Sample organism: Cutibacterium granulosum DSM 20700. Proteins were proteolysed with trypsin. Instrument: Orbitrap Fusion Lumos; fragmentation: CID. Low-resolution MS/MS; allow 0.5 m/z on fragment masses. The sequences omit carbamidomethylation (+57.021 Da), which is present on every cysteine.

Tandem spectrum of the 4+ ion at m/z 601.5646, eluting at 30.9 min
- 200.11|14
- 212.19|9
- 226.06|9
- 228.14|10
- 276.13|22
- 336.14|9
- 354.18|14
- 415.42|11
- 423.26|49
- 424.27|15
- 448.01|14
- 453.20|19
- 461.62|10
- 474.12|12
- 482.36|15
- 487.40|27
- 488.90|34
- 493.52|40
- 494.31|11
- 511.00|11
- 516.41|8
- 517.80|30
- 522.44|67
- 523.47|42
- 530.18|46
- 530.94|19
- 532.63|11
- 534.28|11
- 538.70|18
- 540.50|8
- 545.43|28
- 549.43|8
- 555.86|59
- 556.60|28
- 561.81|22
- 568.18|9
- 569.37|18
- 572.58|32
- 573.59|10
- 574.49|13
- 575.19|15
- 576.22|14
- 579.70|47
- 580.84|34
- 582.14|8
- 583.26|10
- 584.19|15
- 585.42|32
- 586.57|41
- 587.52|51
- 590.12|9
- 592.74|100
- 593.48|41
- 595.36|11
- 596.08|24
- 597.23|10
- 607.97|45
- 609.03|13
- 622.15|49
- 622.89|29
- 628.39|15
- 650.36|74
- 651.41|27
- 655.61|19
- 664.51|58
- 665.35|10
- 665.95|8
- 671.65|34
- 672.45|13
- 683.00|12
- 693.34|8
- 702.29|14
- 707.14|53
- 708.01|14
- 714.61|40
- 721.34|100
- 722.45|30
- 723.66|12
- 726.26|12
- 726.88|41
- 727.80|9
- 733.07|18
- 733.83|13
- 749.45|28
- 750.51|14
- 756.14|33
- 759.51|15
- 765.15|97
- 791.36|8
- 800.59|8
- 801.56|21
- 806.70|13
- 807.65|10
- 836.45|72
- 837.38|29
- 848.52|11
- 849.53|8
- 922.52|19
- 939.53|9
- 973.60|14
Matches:
#1 QDGQRPGTVHIAVAHDAQVFTR, 0.99
Mods: none | Chemical formula: C103H163N35O32 | Calculated mass: 2402.2203 Da | Precursor mass error: +3.7 ppm | Share of listed intensity explained: 27% | Bonds covered: 10 of 21 | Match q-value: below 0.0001 | Neutral mass: 2402.229 Da | Residues whose order the peaks leave open: Q1-V9, A12-A14, T21-R22
Peak annotations:
226.06	b2-H2O
276.13	y2
423.26	y3
424.27	y3 iso1
522.44	y4
585.42	b5 or b17^3+
595.36	b11^2+
607.97	y11^2+
650.36	y5
651.41	y5 iso1
664.51	y12^2+
721.34	y6
722.45	y6 iso1
733.07	y13^2+
836.45	y7
837.38	y7 iso1
939.53	b9
973.60	y8